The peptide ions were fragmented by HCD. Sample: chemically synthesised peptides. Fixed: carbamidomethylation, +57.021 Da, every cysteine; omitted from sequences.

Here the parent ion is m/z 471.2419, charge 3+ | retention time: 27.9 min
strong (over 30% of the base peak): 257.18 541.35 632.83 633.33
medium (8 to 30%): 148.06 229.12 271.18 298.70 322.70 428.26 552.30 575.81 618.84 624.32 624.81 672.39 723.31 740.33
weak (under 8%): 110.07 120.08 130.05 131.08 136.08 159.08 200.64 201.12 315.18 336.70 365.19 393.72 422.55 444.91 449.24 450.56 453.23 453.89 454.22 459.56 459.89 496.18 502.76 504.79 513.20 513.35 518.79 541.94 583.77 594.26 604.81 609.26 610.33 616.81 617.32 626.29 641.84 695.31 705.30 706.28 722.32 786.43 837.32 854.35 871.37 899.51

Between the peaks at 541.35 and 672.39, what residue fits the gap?
The interval measures 131.04 and matches methionine (M), residue mass 131.04.

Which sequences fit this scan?
- SARILMNLHNNE	high, 99%

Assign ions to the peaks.
110.07: imm H | 130.05: y1-H2O | 131.08: a2 | 148.06: y1 | 159.08: b2 | 271.18: b5^2 | 315.18: b3 | 336.70: b6^2 | 365.19: int. NLH | 393.72: b7^2 | 428.26: b4 | 496.18: y4-NH3 | 513.20: y4 | 513.35: a5 | 518.79: b9^2 | 541.35: b5 | 575.81: b10^2 | 609.26: y5-NH3 | 624.32: b11-NH3^2 | 626.29: y5 | 632.83: b11^2 | 672.39: b6 | 722.32: y6-H2O | 723.31: y6-NH3 | 740.33: y6 | 786.43: b7 | 854.35: y7-NH3 | 871.37: y7 | 899.51: b8

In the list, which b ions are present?
b2, b3, b4, b5, b6, b7, b8, b9, b10 and b11.

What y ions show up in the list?
y1, y4, y5, y6 and y7.

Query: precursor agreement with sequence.
Since the calculated m/z is 471.2419, the error works out to +0.1 ppm.